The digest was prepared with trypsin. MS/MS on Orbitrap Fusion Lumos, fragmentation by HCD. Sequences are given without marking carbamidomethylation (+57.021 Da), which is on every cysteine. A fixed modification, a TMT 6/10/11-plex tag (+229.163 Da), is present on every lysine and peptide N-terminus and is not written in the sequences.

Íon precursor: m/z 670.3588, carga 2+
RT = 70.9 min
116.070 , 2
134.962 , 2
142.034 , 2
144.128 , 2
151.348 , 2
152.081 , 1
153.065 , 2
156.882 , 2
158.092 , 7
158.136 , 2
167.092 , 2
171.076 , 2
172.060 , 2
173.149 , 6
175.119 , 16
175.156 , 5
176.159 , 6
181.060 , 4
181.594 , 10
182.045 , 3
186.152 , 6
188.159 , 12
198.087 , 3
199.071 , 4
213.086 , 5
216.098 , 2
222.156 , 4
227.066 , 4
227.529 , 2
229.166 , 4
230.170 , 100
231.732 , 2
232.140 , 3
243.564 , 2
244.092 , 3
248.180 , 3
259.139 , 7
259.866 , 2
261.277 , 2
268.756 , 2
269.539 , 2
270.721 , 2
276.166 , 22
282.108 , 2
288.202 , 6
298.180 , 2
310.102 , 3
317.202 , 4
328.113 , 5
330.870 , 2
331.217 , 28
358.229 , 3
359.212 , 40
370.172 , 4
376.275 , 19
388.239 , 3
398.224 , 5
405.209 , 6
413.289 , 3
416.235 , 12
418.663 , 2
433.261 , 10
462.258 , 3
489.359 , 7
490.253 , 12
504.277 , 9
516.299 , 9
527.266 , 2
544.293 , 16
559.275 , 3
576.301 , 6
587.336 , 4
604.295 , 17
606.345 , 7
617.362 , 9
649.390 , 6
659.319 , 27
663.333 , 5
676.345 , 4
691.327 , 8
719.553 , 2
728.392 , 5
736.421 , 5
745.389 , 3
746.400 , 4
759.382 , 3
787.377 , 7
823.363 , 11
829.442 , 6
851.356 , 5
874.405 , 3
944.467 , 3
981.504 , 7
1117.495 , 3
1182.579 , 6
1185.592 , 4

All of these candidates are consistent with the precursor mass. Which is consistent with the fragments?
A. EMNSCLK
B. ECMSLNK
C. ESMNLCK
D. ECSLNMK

Answer A: EMNSCLK. Ion types: b and y; matched: 10 for A, 3 for B, 5 for C and 3 for D.

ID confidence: 0.99
Marked peaks: 376.28 (y1) | 489.36 (y2) | 649.39 (y3) | 736.42 (y4) | 981.50 (y6) | 359.21 (b1) | 490.25 (b2) | 604.30 (b3) | 691.33 (b4) | 851.36 (b5) | 331.22 (a1) | 462.26 (a2) | 576.30 (a3) | 663.33 (a4) | 823.36 (a5) | 230.17 (whole tag)
Probably co-isolated: EGQDQSQDM(+15.99)ELVETR (3+), giving 175.12 (y1) | 276.17 (y2) | 405.21 (y3) | 416.24 (b2) | 504.28 (y4) | 544.29 (b3) | 617.36 (y5) | 659.32 (b4) | 746.40 (y6) | 787.38 (b5) | 874.41 (b6) | 1117.50 (b8)